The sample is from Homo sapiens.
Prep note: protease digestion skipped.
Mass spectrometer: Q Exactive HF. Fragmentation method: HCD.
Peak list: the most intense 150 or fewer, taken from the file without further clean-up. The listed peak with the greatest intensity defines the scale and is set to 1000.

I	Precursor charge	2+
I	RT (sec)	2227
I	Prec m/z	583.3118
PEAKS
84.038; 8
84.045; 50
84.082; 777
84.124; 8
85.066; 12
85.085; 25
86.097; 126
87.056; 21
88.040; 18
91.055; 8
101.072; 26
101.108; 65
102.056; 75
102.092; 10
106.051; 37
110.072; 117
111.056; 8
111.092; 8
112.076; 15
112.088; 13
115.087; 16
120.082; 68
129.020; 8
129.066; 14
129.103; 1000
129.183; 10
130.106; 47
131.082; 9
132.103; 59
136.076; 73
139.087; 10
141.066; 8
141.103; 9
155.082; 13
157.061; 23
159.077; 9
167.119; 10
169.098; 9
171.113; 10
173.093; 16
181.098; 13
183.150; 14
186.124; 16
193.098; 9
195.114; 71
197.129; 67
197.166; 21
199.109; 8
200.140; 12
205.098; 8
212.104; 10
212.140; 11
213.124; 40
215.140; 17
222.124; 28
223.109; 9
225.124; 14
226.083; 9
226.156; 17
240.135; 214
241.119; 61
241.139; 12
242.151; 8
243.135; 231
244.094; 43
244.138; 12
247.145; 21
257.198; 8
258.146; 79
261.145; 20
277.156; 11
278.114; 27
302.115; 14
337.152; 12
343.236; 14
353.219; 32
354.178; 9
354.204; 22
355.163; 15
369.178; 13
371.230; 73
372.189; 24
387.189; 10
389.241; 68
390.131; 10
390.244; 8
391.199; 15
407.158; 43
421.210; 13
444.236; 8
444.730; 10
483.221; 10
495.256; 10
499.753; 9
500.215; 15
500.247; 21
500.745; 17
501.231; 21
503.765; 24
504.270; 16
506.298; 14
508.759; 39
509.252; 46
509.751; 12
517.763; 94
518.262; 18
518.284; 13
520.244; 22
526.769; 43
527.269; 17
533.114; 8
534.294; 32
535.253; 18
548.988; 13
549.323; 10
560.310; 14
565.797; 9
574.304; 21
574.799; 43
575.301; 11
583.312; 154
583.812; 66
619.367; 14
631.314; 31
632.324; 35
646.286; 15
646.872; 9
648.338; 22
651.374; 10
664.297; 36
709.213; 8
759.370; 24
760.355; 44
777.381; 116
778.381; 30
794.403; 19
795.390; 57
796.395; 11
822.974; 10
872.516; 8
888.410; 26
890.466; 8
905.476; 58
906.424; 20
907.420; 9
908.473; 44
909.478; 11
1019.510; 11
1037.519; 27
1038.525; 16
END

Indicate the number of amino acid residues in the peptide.
9 residues in total.

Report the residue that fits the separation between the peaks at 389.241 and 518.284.
The difference is 129.043, which corresponds to glutamate (E), residue mass 129.043.

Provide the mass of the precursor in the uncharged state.
The expression (m/z − 1.00728) × 2 evaluates to 1164.609 Da.

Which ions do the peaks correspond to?
y1 +L 132.103
y2 +E 261.145
y3 +K 389.241
y4 +E 518.284
y5 +N 632.324
y6 +Y 795.390
y7 +I 908.473
y8 +E 1037.519
b2 +KE 258.146
b3 +I 371.230
b4 +Y 534.294
b5 +N 648.338
b6 +E 777.381
b7 +K 905.476
b8²⁺ +E 517.763
y2-H2O 243.135
y7-H2O 890.466
y8-H2O 1019.510
b2-H2O 240.135
b2-NH3 241.119
b3-H2O 353.219
b3-NH3 354.204
b5-NH3 631.314
b6-H2O 759.370
b6-NH3 760.355
b7-H2O²⁺ 444.236
b7-NH3²⁺ 444.730
b8-H2O²⁺ 508.759
b8-NH3²⁺ 509.252
a1 101.108
a3 343.236
a4 506.298
precursor-H2O²⁺ 574.304
precursor-NH3²⁺ 574.799
precursor²⁺ 583.312
int(NEK-H2O) 354.178
int(EKE-H2O) 369.178
int(NEK) 372.189
int(EKE) 387.189
int(IYN) 391.199
int(YNE) 407.158
int(NEKE) 501.231
int(EIYN) 520.244
int(YNEK) 535.253
immonium E-H2O 84.045
immonium K-NH3 84.082
immonium L/I 86.097
immonium N 87.056
immonium E 102.056
immonium Y 136.076
immonium K-NH3 M+1 85.085
b2-H2O M+1 241.139
y2-H2O M+1 244.138
y3 M+1 390.244
b8-NH3²⁺ M+1 509.751
b8²⁺ M+1 518.262
precursor-NH3²⁺ M+1 575.301
precursor²⁺ M+1 583.812
b6 M+1 778.381
y6 M+1 796.395
y7 M+1 909.478
y8 M+1 1038.525

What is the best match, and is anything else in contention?
KEIYNEKEL
Confidence: 99%

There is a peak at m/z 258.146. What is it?
The peak at m/z 258.146 belongs to b2, i.e. the first 2 residues (KE), charge 1+.

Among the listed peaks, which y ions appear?
y1, y2, y3, y4, y5, y6, y7 and y8.

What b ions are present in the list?
b2, b3, b4, b5, b6, b7 and b8.

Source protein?
Eukaryotic translation initiation factor 3 subunit E (EIF3E, P60228), residues 29 to 37.